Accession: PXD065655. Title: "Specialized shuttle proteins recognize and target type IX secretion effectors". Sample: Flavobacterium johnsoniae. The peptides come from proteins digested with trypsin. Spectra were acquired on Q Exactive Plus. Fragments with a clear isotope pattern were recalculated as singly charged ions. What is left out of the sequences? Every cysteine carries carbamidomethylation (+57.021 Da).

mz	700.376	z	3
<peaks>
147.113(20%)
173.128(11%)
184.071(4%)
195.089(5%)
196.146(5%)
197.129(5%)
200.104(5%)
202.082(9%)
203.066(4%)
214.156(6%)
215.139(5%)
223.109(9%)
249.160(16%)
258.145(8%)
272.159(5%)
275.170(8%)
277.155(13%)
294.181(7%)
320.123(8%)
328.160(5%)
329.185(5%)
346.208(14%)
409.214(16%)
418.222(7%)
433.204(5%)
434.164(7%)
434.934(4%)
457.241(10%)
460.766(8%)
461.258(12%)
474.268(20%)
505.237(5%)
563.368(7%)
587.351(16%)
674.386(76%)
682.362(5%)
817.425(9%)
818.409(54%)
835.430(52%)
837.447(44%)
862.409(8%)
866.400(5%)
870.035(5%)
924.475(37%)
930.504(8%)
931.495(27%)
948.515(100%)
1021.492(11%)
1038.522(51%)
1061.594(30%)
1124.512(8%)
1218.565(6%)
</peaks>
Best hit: QLVHIEDLINSYSIQAQK - near certain, 99%
Modifications: none
Chemical formula: C93H151N25O30
Theoretical neutral mass: 2098.1059 Da
Matched intensity: 81%
Observed mass: 2098.106 Da
Order not fixed by the main ion series: Q1-D7
Fragment ions: y1 147.113 | internal-NS-H2O 184.071 | internal-QA 200.104 | internal-NS 202.082 | a2 214.156 | y2-NH3 258.145 | y2 275.170 | y5^2 294.181 | internal-QAQ 328.160 | y3-NH3 329.185 | y3 346.208 | b7-H2O^2 409.214 | b7^2 418.222 | y4-NH3 457.241 | b4-NH3 461.258 | y4 474.268 | y5 587.351 | y6 674.386 | b7-H2O 817.425 | b7-NH3 818.409 | b7 835.430 | y7 837.447 | y8 924.475 | b8-H2O 930.504 | b8-NH3 931.495 | b8 948.515 | y9-NH3 1021.492 | y9 1038.522 | b9 1061.594